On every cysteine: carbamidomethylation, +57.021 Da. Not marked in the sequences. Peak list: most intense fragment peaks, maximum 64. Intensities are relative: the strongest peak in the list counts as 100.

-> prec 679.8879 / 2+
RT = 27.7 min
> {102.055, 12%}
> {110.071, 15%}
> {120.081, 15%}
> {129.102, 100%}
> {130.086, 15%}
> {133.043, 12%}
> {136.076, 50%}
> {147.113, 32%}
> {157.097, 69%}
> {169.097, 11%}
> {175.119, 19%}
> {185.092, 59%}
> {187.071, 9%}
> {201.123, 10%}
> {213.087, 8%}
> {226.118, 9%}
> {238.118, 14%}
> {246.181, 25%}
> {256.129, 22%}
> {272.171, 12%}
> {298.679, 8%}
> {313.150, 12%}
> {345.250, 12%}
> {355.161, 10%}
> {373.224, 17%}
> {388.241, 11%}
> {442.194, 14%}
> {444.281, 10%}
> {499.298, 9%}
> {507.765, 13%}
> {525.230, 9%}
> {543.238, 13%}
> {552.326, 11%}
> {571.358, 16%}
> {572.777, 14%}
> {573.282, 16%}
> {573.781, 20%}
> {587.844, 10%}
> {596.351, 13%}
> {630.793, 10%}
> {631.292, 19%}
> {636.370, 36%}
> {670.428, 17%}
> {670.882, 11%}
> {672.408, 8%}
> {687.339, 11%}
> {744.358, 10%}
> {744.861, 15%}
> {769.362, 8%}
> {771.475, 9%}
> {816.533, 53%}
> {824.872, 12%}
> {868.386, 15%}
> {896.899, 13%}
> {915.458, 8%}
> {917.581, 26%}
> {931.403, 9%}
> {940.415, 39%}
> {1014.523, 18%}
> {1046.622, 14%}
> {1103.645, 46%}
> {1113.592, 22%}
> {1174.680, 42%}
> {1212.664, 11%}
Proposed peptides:
1. SPAGETPFKVVVK (0.99)
Mods: none | Elemental formula: C63H103N15O18 | Precursor mass error: +0.5 ppm | Explained intensity: 67% | Bonds covered: 10 of 12 | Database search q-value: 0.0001 | Protein match: Protein O-glucosyltransferase 3 (POGLUT3, Q7Z4H8) | Residues: 65-77 | Organism: Homo sapiens | Observed mass: 1357.761 Da | Order taken from the database: P7-K9
Fragment assignments:
  147.113 y1
  246.181 y2
  345.250 y3
  816.533 y7
  917.581 y8
  1046.622 y9
  1103.645 y10
  552.326 y10 2+
  1174.680 y11
  587.844 y11 2+
  636.370 y12 2+
  185.092 b2
  256.129 b3
  313.150 b4
  442.194 b5
  543.238 b6
  915.458 b9
  1014.523 b10
  507.765 b10 2+
  1113.592 b11
  1212.664 b12
  129.102 y1-H2O
  130.086 y1-NH3
  238.118 b3-H2O
  525.230 b6-H2O
  157.097 a2
  670.882 parent-H2O 2+
  169.097 internal PA
  187.071 internal GE
  226.118 internal PAG
  355.161 internal PAGE
  373.224 internal PFK
  571.358 internal PFKVV
  670.428 internal PFKVVV
  102.055 Imm-E
  120.081 Imm-F

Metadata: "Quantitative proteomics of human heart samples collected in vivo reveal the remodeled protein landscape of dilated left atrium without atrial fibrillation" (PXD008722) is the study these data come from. The biological source of the sample is Homo sapiens. Conditions of this sample: material: right atrium biopsy; clinical group: mitral valve regurgitation; fraction: 8. Proteins were cut into peptides with trypsin. Instrument: Q Exactive (fragmentation by HCD).